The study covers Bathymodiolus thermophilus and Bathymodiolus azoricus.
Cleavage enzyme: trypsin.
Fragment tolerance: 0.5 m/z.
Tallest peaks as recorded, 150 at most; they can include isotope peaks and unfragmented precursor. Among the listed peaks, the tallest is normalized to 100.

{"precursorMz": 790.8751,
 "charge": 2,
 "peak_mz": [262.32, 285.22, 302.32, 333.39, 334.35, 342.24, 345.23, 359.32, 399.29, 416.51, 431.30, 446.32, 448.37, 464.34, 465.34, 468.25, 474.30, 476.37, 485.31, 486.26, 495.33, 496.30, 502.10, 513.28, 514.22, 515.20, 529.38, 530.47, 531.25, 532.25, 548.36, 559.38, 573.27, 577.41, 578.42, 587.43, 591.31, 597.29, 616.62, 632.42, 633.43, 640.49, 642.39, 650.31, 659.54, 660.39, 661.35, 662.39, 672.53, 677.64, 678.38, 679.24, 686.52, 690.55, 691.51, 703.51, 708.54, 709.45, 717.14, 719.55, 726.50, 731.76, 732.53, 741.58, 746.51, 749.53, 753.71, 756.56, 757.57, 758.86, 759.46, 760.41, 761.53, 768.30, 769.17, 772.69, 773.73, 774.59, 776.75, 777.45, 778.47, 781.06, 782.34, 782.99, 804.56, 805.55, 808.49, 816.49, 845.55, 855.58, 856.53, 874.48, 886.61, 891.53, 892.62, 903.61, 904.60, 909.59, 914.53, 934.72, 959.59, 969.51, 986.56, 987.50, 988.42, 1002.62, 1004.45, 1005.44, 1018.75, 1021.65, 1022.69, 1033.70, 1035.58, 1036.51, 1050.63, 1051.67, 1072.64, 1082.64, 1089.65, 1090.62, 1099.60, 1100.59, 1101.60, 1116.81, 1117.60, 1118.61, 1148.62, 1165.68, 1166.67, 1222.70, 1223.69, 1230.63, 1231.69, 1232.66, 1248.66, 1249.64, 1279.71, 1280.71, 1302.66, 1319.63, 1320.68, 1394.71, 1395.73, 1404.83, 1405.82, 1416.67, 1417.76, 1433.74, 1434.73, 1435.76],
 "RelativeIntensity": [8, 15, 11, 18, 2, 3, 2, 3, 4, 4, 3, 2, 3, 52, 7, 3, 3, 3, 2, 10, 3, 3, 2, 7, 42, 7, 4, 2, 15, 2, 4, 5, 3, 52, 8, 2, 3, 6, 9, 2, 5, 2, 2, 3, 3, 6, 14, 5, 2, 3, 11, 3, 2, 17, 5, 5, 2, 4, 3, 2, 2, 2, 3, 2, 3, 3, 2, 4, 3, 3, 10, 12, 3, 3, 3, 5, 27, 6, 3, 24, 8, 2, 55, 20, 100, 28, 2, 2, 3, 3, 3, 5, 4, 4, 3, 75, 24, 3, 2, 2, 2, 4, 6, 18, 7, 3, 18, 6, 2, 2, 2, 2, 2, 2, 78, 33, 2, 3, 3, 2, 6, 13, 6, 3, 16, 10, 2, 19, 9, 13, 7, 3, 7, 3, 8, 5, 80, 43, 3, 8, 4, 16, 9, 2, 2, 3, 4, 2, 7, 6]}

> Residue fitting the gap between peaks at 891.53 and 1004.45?
Gap 112.92: leucine or isoleucine (L/I), residue mass 113.08.

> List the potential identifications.
WDGGDFVNIIMADK - 0.99

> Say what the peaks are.
262.32: y2
285.22: b2-NH3
302.32: b2
333.39: y3
359.32: b3
464.34: y4
465.34: y4 13C
513.28: b5-H2O
531.25: b5
532.25: b5 13C
559.38: y5-H2O
577.41: y5
578.42: y5 13C
650.31: a6
660.39: b6-H2O
661.35: b6-NH3
662.39: b6-NH3 13C
678.38: b6
679.24: b6 13C
690.55: y6
691.51: y6 13C
759.46: b7-H2O
777.45: b7
778.47: b7 13C
782.34: precursor-H2O 2+
804.56: y7
805.55: y7 13C
874.48: b8-NH3
886.61: y8-NH3
891.53: b8
892.62: b8 13C
903.61: y8
904.60: y8 13C
986.56: b9-H2O
987.50: b9-NH3
988.42: b9-NH3 13C
1004.45: b9
1005.44: b9 13C
1050.63: y9
1051.67: y9 13C
1089.65: a10
1099.60: b10-H2O
1100.59: b10-NH3
1101.60: b10-NH3 13C
1117.60: b10
1118.61: b10 13C
1165.68: y10
1166.67: y10 13C
1222.70: y11
1223.69: y11 13C
1230.63: b11-H2O
1231.69: b11-NH3
1232.66: b11-NH3 13C
1248.66: b11
1249.64: b11 13C
1279.71: y12
1280.71: y12 13C
1302.66: b12-NH3
1319.63: b12
1320.68: b12 13C
1394.71: y13
1395.73: y13 13C
1416.67: b13-H2O
1417.76: b13-NH3
1434.73: b13
1435.76: b13 13C

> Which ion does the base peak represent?
The annotation at m/z 804.56 is y7, which stands for the last 7 residues (NIIMADK), charge 1+.

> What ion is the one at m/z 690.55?
Ion: y6. m/z: 690.55. Corresponds to the last 6 residues (IIMADK), charge 1+.